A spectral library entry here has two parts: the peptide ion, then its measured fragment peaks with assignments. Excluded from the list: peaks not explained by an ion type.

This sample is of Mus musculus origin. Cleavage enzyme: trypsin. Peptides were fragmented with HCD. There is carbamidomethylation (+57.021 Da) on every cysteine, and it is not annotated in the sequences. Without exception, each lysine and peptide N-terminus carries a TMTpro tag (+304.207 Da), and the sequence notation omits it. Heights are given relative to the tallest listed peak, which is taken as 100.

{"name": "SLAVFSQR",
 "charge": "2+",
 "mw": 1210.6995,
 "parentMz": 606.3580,
 "peakList": [[120.0808,43,"imm(F)"],[158.0924,13,"y1-NH3"],[175.1190,81,"y1"],[286.1511,17,"y2-NH3"],[303.1774,11,"y2"],[373.1829,20,"y3-NH3"],[392.2467,22,"b1"],[505.3307,18,"b2"],[520.2516,14,"y4-NH3"],[537.2778,14,"y4"],[576.3683,62,"b3"],[597.3521,34,"prec-H2O++"],[675.4363,100,"b4"],[707.3834,20,"y6"],[794.5109,13,"a5"],[820.4671,27,"y7"],[822.5046,48,"b5"],[909.5374,26,"b6"]]}
Confidence: secure

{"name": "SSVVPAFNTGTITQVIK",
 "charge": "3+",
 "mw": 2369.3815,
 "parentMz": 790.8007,
 "peakList": [[120.0808,10,"imm(F)"],[141.1022,3,"int. PA-CO"],[169.0970,6,"int. PA"],[216.0976,4,"int. NT"],[230.1135,6,"int. TQ"],[305.2140,3,"whole tag"],[316.1642,3,"int. PAF"],[329.1814,4,"int. TQV"],[392.2461,3,"b1"],[430.2083,8,"int. PAFN"],[451.3201,43,"y1"],[479.2781,4,"b2"],[550.3519,3,"a3"],[560.3367,2,"b3-H2O"],[564.4037,63,"y2"],[578.3464,20,"b3"],[649.4205,4,"a4"],[663.4723,28,"y3"],[677.4149,100,"b4"],[774.5068,4,"y4-NH3"],[845.5053,19,"b6"],[892.5776,29,"y5"],[964.5746,2,"a7"],[992.5728,17,"b7"],[1005.6630,4,"y6"],[1106.6173,9,"b8"],[1207.6617,3,"b9"],[1347.7255,5,"b11-H2O"],[1365.7350,4,"b11"]]}
Confidence: secure

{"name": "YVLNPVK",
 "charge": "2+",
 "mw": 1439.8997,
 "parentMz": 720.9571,
 "peakList": [[305.2144,11,"whole tag"],[440.2838,13,"a1"],[451.3209,43,"y1"],[468.2787,49,"b1"],[539.3525,7,"a2"],[550.3898,5,"y2"],[567.3474,45,"b2"],[647.4418,100,"y3"],[652.4364,4,"a3"],[680.4317,42,"b3"],[711.9543,5,"prec-H2O++"],[712.4456,22,"prec-NH3++"],[744.4592,5,"y4-NH3"],[761.4856,42,"y4"],[766.4798,10,"a4"],[794.4744,83,"b4"],[874.5701,30,"y5"],[891.5272,7,"b5"],[962.6023,4,"a6"],[973.6394,22,"y6"],[990.5970,21,"b6"]]}
Confidence: secure

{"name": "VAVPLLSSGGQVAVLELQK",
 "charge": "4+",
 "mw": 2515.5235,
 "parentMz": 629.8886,
 "peakList": [[183.1490,7,"int. PL-CO"],[211.1440,7,"int. PL"],[243.1339,6,"int. LE"],[281.6796,4,"y2-NH3++"],[305.2133,4,"whole tag"],[324.2276,4,"int. PLL"],[404.2833,7,"b1"],[451.3204,55,"y1"],[475.3204,24,"b2"],[561.3693,4,"y2-H2O"],[562.3521,15,"y2-NH3"],[574.3884,100,"b3"],[579.3789,42,"y2"],[692.4627,26,"y3"],[784.5255,57,"b5"],[821.5050,21,"y4"],[897.6094,16,"b6"],[934.5901,21,"y5"],[984.6403,4,"b7"],[1033.6599,8,"y6"],[1104.6974,9,"y7"]]}
Confidence: secure

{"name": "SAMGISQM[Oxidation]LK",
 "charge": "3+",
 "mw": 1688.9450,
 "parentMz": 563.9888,
 "peakList": [[216.0978,15,"int. SQ"],[305.2140,4,"whole tag"],[324.2243,5,"y3-CH4SO++"],[356.2231,6,"y3++"],[363.1330,5,"int. SQM[Oxidation]"],[392.2459,6,"b1"],[451.3199,82,"y1"],[463.2838,13,"b2"],[542.6559,9,"prec-CH4SO+++"],[594.3237,21,"b3"],[647.4407,15,"y3-CH4SO"],[651.3448,100,"b4"],[711.4390,27,"y3"],[736.4340,14,"a5"],[764.4291,54,"b5"],[822.4698,5,"y4-NH3"],[833.4506,9,"b6-H2O"],[851.4612,20,"b6"],[926.5297,4,"y5"],[961.5070,4,"b7-H2O"],[979.5190,8,"b7"]]}
Confidence: secure

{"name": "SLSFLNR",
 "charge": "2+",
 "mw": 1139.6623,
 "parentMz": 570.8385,
 "peakList": [[120.0808,38,"imm(F)"],[158.0925,17,"y1-NH3"],[175.1190,100,"y1"],[272.1355,40,"y2-NH3"],[385.2197,10,"y3-NH3"],[392.2469,19,"b1"],[505.3304,15,"b2"],[549.3141,9,"y4"],[561.8338,46,"prec-H2O++"],[562.3257,46,"prec-NH3++"],[574.3516,16,"b3-H2O"],[592.3629,48,"b3"],[636.3459,15,"y5"],[711.4364,14,"a4"],[721.4214,19,"b4-H2O"],[739.4311,89,"b4"],[749.4302,20,"y6"],[852.5154,60,"b5"],[966.5642,39,"b6"]]}
Confidence: secure